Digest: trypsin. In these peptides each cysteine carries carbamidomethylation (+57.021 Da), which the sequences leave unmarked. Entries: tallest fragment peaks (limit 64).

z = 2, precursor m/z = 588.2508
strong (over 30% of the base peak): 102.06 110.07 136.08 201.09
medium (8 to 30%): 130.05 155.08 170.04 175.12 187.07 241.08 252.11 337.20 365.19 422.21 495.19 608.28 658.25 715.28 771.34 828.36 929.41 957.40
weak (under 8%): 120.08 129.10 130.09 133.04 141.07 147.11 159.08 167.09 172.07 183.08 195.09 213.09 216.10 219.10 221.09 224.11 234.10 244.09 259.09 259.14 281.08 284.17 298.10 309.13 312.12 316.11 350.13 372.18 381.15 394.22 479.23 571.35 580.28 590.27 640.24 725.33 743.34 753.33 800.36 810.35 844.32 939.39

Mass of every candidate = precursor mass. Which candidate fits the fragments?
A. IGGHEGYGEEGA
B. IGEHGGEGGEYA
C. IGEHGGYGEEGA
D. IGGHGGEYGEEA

IGGHGGEYGEEA, labeled D. How many b and y ions match? 2 for A, 0 for B, 1 for C and 8 for D.

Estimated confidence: 99%
Assignments:
- 219.10: y2 +EA
- 365.19: b4
- 422.21: b5 +G
- 479.23: b6 +G
- 608.28: b7 +E
- 771.34: b8 +Y
- 828.36: b9 +G
- 957.40: b10 +E
- 201.09: y2-H2O
- 590.27: b7-H2O
- 753.33: b8-H2O
- 810.35: b9-H2O
- 939.39: b10-H2O
- 337.20: a4
- 394.22: a5
- 580.28: a7
- 743.34: a8
- 800.36: a9
- 929.41: a10
- 159.08: int. GE-CO
- 167.09: int. GH-CO
- 187.07: int. GE
- 195.09: int. GH
- 221.09: int. YG
- 241.08: int. EE-H2O
- 244.09: int. GGE
- 252.11: int. GGH
- 259.09: int. EE
- 298.10: int. GEE-H2O
- 309.13: int. GGHG
- 316.11: int. GEE
- 350.13: int. GEY
- 381.15: int. HGGE
- 102.06: imm. E
- 110.07: imm. H
- 136.08: imm. Y